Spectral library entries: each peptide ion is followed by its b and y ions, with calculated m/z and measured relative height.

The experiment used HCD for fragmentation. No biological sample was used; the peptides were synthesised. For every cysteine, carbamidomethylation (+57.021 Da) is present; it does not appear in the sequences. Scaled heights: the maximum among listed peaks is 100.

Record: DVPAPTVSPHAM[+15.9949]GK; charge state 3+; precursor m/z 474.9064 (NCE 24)
- (215.103 13) (b2)
- (328.663 2) (y6++)
- (422.207 2) (y4)
- (472.237 2) (y9++)
- (520.763 100) (y10++)
- (556.282 11) (y11++)
- (604.808 45) (y12++)
- (656.318 5) (y6)
- (743.350 6) (y7)
- (842.419 4) (y8)
- (943.467 2) (y9)
- (1040.519 6) (y10)

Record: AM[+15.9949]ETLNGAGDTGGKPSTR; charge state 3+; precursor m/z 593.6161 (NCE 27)
- (175.119 2) (y1)
- (219.080 31) (b2)
- (348.122 11) (b3)
- (351.698 2) (y7++)
- (402.222 14) (y8++)
- (449.170 7) (b4)
- (459.736 2) (y9++)
- (460.251 22) (y4)
- (488.246 9) (y10++)
- (523.765 7) (y11++)
- (552.276 34) (y12++)
- (562.254 3) (b5)
- (609.297 57) (y13++)
- (645.368 3) (y6)
- (665.839 42) (y14++)
- (676.297 2) (b6)
- (702.389 5) (y7)
- (716.363 48) (y15++)
- (780.884 100) (y16++)
- (803.437 8) (y8)
- (918.464 2) (y9)
- (975.485 8) (y10)
- (1046.522 2) (y11)
- (1103.544 3) (y12)
- (1217.587 2) (y13)

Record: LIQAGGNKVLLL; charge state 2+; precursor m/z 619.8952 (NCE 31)
- (132.102 27) (y1)
- (227.175 80) (b2)
- (245.186 76) (y2)
- (355.234 60) (b3)
- (358.270 3) (y3)
- (391.730 8) (b8++)
- (426.271 13) (b4)
- (441.264 20) (b9++)
- (483.293 3) (b5)
- (497.806 73) (b10++)
- (506.811 4) (y10++)
- (540.314 3) (b6)
- (585.433 7) (y5)
- (654.357 7) (b7)
- (699.476 3) (y6)
- (756.498 8) (y7)
- (782.452 29) (b8)
- (813.519 36) (y8)
- (881.520 99) (b9)
- (884.556 50) (y9)
- (994.604 100) (b10)
- (1012.615 23) (y10)
- (1107.688 6) (b11)